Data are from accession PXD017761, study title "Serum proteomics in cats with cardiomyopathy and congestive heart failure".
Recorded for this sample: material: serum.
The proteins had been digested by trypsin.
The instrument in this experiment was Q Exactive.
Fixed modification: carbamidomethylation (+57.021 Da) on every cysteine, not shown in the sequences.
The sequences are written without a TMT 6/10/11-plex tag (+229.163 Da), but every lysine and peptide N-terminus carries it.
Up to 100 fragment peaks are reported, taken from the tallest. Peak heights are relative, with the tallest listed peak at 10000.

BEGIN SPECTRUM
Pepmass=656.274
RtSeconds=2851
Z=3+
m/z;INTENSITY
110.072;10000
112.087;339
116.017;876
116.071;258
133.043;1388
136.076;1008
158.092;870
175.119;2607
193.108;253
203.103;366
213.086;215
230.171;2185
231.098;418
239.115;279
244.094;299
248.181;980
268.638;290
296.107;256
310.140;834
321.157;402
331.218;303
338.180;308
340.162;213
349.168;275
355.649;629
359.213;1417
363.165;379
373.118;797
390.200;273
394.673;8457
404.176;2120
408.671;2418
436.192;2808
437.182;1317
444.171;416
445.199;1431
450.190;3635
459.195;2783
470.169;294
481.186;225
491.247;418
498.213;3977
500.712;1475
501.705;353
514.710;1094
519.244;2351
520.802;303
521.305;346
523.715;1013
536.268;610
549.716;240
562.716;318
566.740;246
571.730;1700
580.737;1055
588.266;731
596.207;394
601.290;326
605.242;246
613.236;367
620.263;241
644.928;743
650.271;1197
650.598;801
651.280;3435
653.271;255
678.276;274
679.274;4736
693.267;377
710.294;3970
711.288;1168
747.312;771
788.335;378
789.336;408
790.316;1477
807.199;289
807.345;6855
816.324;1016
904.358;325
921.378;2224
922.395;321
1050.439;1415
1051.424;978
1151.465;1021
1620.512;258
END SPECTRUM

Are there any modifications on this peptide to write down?
No, nothing to report.

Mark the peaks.
110.072 H immonium, 112.087 R-NH3 immonium, 133.043 C(cam) immonium, 136.076 Y immonium, 158.092 y1-NH3, 175.119 y1, 203.103 int. TE-CO, 213.086 int. PD, 230.171 tag ion, 231.098 int. TE, 239.115 int. HT, 244.094 int. EN, 310.140 int. PPD, 321.157 y2-NH3, 331.218 a1, 338.180 y2, 355.649 y5(2+), 359.213 b1, 373.118 int. PDC, 404.176 y6(2+), 408.671 b4(2+), 450.190 b5-H2O(2+), 459.195 b5(2+), 470.169 int. PPDC, 481.186 y3-NH3, 491.247 a2, 498.213 y3, 514.710 b6-H2O(2+), 519.244 b2, 523.715 b6(2+), 571.730 b7-H2O(2+), 580.737 b7(2+), 596.207 y4-NH3, 613.236 y4, 620.263 b8-H2O(2+), 650.271 precursor-H2O(3+), 650.598 precursor-NH3(3+), 651.280 a3, 679.274 b3, 693.267 y5-NH3, 710.294 y5, 788.335 a4, 789.336 y6-H2O, 790.316 y6-NH3, 807.345 y6, 816.324 b4, 904.358 y7-NH3, 921.378 y7, 1050.439 y8, 1151.465 y9

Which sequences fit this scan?
ECCHTENPPDCYR, 99%

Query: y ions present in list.
y1, y2, y3, y4, y5, y6, y7, y8 and y9.

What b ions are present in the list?
b1, b2, b3, b4, b5, b6 and b7.

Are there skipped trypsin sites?
None present.

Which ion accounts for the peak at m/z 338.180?
The ion y2 accounts for m/z 338.180: the last 2 residues (YR), charge 1+.